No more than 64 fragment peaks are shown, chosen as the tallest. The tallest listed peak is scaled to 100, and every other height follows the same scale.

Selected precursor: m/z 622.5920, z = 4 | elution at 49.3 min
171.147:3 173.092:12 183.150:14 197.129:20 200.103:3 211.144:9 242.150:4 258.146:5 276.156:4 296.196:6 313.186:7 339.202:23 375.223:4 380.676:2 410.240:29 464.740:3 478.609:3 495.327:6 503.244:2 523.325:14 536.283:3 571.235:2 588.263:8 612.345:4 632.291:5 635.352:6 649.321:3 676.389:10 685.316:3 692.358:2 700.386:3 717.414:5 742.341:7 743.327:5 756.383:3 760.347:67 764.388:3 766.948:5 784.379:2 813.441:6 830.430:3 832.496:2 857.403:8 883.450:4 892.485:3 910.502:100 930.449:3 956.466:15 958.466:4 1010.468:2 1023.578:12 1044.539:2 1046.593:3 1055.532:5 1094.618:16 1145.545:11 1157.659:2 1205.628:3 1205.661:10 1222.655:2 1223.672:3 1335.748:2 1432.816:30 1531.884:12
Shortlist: {"TASKDEQPVVPLQALPHSTIVEK": "99%"}
Modifications: none
Elemental formula: C110H183N29O36
Mass error: +0.3 ppm
Intensity explained: 83%
Protein match: rRNA biogenesis protein RRP5 (SMACR_00089, A0A8S8ZGI9)
Organism: Sordaria macrospora
Interpreted peaks:
171.147 3 unassigned
173.092 12 b2
183.150 14 internal PL-CO
197.129 20 internal PV
200.103 3 internal QA
211.144 9 internal PL
242.150 4 internal LQ
258.146 5 y2-H2O
276.156 4 y2
296.196 6 internal PVV
313.186 7 internal LQA
339.202 23 internal PLQ
375.223 4 y3
380.676 2 b7(2+)
410.240 29 internal PLQA
464.740 3 unassigned
478.609 3 unassigned
495.327 6 unassigned
503.244 2 b5
523.325 14 internal PLQAL
536.283 3 internal PHSTI
571.235 2 unassigned
588.263 8 unassigned
612.345 4 unassigned
632.291 5 b6
635.352 6 internal PHSTIV
649.321 3 unassigned
676.389 10 y6
685.316 3 unassigned
692.358 2 unassigned
700.386 3 unassigned
717.414 5 unassigned
742.341 7 b7-H2O
743.327 5 b7-NH3
756.383 3 unassigned
760.347 67 b7
764.388 3 unassigned
766.948 5 unassigned
784.379 2 unassigned
813.441 6 y7
830.430 3 unassigned
832.496 2 unassigned
857.403 8 b8
883.450 4 unassigned
892.485 3 y8-H2O
910.502 100 y8
930.449 3 unassigned
956.466 15 b9
958.466 4 unassigned
1010.468 2 unassigned
1023.578 12 y9
1044.539 2 unassigned
1046.593 3 unassigned
1055.532 5 b10
1094.618 16 y10
1145.545 11 unassigned
1157.659 2 unassigned
1205.628 3 unassigned
1205.661 10 y11-NH3
1222.655 2 y11
1223.672 3 unassigned
1335.748 2 y12
1432.816 30 y13
1531.884 12 y14

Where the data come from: Sample organism: Sordaria macrospora. Enzyme used for proteolysis: trypsin.